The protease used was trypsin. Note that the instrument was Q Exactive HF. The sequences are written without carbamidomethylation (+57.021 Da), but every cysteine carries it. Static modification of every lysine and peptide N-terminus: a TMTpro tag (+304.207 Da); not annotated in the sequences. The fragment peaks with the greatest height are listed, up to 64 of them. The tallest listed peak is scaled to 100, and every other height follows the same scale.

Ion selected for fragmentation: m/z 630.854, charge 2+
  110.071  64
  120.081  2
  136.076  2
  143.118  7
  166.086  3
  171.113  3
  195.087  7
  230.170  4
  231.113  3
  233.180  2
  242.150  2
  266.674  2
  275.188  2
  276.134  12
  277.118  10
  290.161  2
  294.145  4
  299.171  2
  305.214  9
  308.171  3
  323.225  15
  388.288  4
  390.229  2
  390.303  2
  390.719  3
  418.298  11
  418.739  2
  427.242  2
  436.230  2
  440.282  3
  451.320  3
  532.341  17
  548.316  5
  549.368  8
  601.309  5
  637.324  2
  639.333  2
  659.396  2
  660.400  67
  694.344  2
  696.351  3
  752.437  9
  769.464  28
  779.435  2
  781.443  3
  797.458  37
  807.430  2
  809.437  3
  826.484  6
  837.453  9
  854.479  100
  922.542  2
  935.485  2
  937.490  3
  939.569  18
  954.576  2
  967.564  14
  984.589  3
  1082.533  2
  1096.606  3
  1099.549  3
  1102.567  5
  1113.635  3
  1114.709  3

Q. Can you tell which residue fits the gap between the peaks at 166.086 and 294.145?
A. The gap comes to 128.059. The residue that fits is glutamine (Q), residue mass 128.059.

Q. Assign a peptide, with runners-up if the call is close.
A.
#1 LNQHGIQF	99%

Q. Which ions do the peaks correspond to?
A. y1 at 166.09 | y2 at 294.15 | y5 at 601.31 | b1 at 418.30 | b2 at 532.34 | b3 at 660.40 | b4 at 797.46 | b5 at 854.48 | b6 at 967.56 | b7^2+ at 548.32 | y2-H2O at 276.13 | y2-NH3 at 277.12 | b4-H2O^2+ at 390.23 | b4-NH3^2+ at 390.72 | b5-NH3 at 837.45 | b5-H2O^2+ at 418.74 | a1 at 390.30 | a4 at 769.46 | a5 at 826.48 | a6 at 939.57 | internal GI-CO at 143.12 | internal GI at 171.11 | internal HG at 195.09 | internal IQ at 242.15 | internal GIQ at 299.17 | internal HGI at 308.17 | internal QHGI at 436.23 | imm(H) at 110.07 | imm(F) at 120.08 | whole tag at 305.21

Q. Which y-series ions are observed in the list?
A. y1, y2 and y5.

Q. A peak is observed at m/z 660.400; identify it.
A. The peak at m/z 660.400 is assigned to b3, which represents the first 3 residues (LNQ), charge 1+.